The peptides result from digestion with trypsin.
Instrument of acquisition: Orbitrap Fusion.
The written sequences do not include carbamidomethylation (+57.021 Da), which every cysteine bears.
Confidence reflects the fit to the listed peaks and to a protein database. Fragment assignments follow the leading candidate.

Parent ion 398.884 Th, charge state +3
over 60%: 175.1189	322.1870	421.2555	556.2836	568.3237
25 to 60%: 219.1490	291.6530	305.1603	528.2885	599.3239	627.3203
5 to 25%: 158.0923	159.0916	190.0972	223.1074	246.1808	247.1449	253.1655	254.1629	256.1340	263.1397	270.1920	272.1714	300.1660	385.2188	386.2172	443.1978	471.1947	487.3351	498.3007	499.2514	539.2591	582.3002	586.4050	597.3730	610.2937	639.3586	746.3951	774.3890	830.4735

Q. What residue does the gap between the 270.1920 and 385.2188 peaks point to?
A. A difference of 115.0268 is observed; it matches aspartate (D), residue mass 115.0269.

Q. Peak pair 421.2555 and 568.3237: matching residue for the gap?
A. The gap is 147.0682, which matches phenylalanine (F), residue mass 147.0684.

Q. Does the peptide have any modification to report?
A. No modification to report.

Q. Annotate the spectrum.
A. {"175.1189": "y1 +R", "322.1870": "y2 +F", "421.2555": "y3 +V", "568.3237": "y4 +F", "639.3586": "y5 +A", "270.1920": "b2 +IR", "385.2188": "b3 +D", "556.2836": "b5 +NG", "627.3203": "b6 +A", "774.3890": "b7 +F", "158.0923": "y1-NH3", "305.1603": "y2-NH3", "253.1655": "b2-NH3", "539.2591": "b5-NH3", "610.2937": "b6-NH3", "528.2885": "a5", "599.3239": "a6", "746.3951": "a7", "219.1490": "internal-FV-CO", "247.1449": "internal-FV", "443.1978": "internal-RDNG"}

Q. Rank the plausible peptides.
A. IRDNGAFVFR (confidence 98%)